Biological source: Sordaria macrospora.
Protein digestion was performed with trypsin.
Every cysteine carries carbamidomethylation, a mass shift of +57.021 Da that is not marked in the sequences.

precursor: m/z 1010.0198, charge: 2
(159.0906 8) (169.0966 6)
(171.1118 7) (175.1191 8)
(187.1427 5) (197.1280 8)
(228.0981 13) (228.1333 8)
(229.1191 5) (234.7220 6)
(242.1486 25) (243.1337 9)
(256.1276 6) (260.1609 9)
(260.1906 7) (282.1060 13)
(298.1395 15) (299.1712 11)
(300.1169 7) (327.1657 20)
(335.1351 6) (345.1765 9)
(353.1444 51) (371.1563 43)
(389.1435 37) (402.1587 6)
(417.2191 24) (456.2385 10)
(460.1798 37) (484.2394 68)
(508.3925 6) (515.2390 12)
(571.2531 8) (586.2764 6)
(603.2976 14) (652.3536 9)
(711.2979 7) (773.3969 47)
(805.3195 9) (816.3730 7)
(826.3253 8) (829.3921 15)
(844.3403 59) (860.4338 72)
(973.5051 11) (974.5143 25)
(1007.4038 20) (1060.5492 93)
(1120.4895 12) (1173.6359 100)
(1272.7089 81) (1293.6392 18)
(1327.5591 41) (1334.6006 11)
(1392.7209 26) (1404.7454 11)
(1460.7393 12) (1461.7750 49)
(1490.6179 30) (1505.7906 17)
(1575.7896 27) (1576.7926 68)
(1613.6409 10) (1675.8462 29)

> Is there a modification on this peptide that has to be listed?
No modification to report.

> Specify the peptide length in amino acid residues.
Its length is 20 residues.

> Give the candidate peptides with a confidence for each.
ASSVVDGMVLSLSGLWGGQR
Probability: 0.99
Other contenders: none

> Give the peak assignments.
175.1191 [y(1)] | 417.2191 [y(4)] | 603.2976 [y(5)] | 773.3969 [y(7)] | 860.4338 [y(8)] | 973.5051 [y(9)] | 1060.5492 [y(10)] | 1173.6359 [y(11)] | 1272.7089 [y(12)] | 1575.7896 [y(15)] | 345.1765 [b(4)] | 586.2764 [y(5)-NH3] | 228.0981 [b(3)-H2O] | 327.1657 [b(4)-H2O] | 159.0906 [immonium W]

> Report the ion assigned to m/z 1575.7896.
What appears at m/z 1575.7896 is y(15), namely the last 15 residues (DGMVLSLSGLWGGQR), charge 1+.